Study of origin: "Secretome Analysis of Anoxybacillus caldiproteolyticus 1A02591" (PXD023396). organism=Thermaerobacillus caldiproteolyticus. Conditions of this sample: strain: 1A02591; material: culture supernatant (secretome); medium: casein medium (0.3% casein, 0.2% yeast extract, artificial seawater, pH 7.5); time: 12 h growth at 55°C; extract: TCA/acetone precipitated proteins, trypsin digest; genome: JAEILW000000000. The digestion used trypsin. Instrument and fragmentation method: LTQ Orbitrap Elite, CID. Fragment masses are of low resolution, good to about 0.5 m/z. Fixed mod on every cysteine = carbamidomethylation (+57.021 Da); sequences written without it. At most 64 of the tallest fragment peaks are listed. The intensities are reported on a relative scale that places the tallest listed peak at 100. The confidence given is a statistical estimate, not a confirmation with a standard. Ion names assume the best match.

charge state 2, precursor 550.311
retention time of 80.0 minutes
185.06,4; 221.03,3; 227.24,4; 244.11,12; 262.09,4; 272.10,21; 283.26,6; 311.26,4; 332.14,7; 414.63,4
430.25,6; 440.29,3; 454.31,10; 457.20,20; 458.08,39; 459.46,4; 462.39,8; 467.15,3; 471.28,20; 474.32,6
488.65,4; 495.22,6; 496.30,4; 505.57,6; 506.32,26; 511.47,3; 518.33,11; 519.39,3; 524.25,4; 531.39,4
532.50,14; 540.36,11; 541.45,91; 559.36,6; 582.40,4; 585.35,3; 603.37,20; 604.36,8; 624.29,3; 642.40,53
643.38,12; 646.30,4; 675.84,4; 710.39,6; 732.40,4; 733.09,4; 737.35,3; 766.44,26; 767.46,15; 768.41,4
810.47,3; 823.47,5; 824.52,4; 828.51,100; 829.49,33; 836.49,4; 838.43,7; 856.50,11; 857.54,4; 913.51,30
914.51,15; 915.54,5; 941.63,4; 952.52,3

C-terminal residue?
Lysine, i.e. K.

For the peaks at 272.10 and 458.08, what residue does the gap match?
A gap of 185.98 fits tryptophan (W), residue mass 186.08.

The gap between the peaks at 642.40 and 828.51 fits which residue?
That is a gap of 186.11, so it matches tryptophan (W) (residue mass 186.08).

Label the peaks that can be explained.
y4 454.31
y6 +TS 642.40
y7 +W 828.51
y8 +I 941.63
y8(2+) 471.28
b3 +TGI 272.10
b4 +W 458.08
b5 +T 559.36
b6 +S 646.30
b8 +PL 856.50
y2-17 227.24
y5-17 524.25
y6-18 624.29
y7-18 810.47
y8-18(2+) 462.39
b4-18 440.29
b8-18 838.43
a4 430.25
y2 or a3 244.11
y6 13C 643.38
y7 13C 829.49
b8 13C 857.54

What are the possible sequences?
TGIWTSPLPK [99%]

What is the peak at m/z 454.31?
The ion y4 accounts for m/z 454.31: the last 4 residues (PLPK), charge 1+.

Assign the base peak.
You are looking at y7 at m/z 828.51, which corresponds to the last 7 residues (WTSPLPK), charge 1+.

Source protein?
Peptide/nickel transport system substrate-binding protein (HNR31_003217, A0A7W0C114), residues 210 to 219.